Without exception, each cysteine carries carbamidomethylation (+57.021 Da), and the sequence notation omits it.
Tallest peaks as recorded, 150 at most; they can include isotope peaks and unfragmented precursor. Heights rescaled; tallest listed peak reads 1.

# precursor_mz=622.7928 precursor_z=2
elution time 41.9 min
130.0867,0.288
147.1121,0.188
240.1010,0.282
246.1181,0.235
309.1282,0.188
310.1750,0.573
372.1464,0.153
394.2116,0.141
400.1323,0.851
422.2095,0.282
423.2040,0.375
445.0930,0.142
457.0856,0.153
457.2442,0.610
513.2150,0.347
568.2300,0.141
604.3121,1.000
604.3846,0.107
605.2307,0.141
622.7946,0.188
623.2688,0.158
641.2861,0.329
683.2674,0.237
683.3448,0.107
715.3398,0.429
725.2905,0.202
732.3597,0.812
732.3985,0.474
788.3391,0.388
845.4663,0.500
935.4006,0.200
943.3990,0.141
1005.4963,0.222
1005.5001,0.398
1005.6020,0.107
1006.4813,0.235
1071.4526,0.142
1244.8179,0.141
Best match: (-17.03)-QQCLQFFYK
Chance of being right: 0.99
Modified residues: cyclisation to pyroglutamate on the N-terminus
Formula: C59H81N13O15S
Calculated mass: 1243.5696 Da
Precursor error: +1.2 ppm
Bonds covered: 7 of 8
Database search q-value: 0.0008
Neutral mass: 1243.571 Da
Residues whose order the peaks leave open: Q1-Q2
Labelled peaks:
ion	m/z
y1-17	130.0867
y1	147.1121
b2	240.1010
y2	310.1750
b3	400.1323
internal-QFF	423.2040
y3	457.2442
b4	513.2150
y4	604.3121
p^2	622.7946
y5-17	715.3398
y5	732.3597
b6	788.3391
y6	845.4663
b7	935.4006
y7	1005.4963

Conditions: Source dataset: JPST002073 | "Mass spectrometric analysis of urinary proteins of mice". Sampled organism(s): Mus musculus. Proteins were cut into peptides with trypsin. Instrument used: TripleTOF 5600.